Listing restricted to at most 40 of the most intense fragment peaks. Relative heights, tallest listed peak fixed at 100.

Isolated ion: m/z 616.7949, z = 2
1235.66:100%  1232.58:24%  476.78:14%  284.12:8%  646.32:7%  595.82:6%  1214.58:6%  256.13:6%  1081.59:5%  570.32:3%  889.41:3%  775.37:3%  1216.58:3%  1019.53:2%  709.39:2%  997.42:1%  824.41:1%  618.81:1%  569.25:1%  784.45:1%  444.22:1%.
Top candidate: EK(hib)NEPEMAAK
Confidence: 0.35
Could also be: other - 0.65
Neutral mass: 1231.575 Da
Assigned peaks: {"646.32": "y6", "775.37": "y7", "889.41": "y8", "569.25": "b4-H2O", "997.42": "b8-H2O", "1232.58": "parent"}

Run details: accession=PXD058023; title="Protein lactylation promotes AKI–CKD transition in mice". Sample organism: Mus musculus. Sample details: material: kidney. Digestion was done with trypsin. Acquired on timsTOF Pro. The software merged each recognised isotope cluster into one peak at charge 1.